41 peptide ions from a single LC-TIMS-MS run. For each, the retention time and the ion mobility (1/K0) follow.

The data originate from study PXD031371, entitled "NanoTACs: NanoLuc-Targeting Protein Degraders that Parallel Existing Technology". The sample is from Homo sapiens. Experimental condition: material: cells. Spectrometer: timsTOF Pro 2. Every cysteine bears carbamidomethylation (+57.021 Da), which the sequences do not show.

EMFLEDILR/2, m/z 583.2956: 102.0 min, 1/K0 0.887
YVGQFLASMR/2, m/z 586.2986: 77.7 min, 1/K0 0.896
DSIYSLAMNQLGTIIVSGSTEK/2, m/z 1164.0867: 112.7 min, 1/K0 1.235
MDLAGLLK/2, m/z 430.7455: 86.7 min, 1/K0 0.776
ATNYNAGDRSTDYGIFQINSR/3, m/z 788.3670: 73.4 min, 1/K0 0.897
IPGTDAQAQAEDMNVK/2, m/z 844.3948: 56.0 min, 1/K0 1.054
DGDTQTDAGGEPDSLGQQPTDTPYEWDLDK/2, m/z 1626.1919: 92.0 min, 1/K0 1.411
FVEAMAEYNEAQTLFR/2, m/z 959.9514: 96.8 min, 1/K0 1.123
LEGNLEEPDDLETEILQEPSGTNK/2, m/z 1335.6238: 95.0 min, 1/K0 1.310
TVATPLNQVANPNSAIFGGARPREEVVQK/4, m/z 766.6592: 79.8 min, 1/K0 0.967
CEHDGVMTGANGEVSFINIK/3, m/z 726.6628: 79.9 min, 1/K0 0.881
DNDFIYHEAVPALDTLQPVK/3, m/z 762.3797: 97.4 min, 1/K0 0.898
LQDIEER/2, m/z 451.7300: 37.1 min, 1/K0 0.794
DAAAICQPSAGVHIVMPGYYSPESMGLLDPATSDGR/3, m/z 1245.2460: 104.6 min, 1/K0 1.112
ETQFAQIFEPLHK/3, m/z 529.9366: 86.0 min, 1/K0 0.815
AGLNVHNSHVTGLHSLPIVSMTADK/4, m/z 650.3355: 74.5 min, 1/K0 0.908
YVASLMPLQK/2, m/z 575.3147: 70.0 min, 1/K0 0.872
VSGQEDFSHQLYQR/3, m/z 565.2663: 52.9 min, 1/K0 0.812
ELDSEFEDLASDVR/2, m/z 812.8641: 93.6 min, 1/K0 1.037
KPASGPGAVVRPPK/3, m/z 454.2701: 33.4 min, 1/K0 0.793
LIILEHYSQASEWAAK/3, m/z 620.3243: 81.7 min, 1/K0 0.820
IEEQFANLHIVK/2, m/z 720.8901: 69.2 min, 1/K0 1.012
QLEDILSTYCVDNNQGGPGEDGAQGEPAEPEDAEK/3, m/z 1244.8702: 91.4 min, 1/K0 1.079
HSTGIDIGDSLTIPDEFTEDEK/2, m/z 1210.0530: 95.1 min, 1/K0 1.245
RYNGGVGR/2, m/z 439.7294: 11.1 min, 1/K0 0.762
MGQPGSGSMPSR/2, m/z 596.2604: 37.9 min, 1/K0 0.862
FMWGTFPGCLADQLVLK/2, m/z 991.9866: 111.4 min, 1/K0 1.155
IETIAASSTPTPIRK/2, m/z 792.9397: 50.4 min, 1/K0 1.053
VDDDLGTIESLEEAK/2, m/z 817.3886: 86.8 min, 1/K0 1.023
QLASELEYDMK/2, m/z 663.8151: 68.5 min, 1/K0 0.966
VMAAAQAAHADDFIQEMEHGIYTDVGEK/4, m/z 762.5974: 99.9 min, 1/K0 0.956
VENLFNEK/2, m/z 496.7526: 50.5 min, 1/K0 0.824
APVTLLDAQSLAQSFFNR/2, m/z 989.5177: 111.1 min, 1/K0 1.166
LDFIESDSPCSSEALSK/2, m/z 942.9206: 77.0 min, 1/K0 1.099
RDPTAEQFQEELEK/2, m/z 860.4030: 60.8 min, 1/K0 1.052
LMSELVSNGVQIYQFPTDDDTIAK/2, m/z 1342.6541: 101.1 min, 1/K0 1.345
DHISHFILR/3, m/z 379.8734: 49.9 min, 1/K0 0.745
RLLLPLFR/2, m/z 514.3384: 86.2 min, 1/K0 0.850
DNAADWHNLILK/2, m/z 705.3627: 80.2 min, 1/K0 0.975
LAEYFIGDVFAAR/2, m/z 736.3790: 100.8 min, 1/K0 1.003
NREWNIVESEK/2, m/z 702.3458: 48.9 min, 1/K0 0.977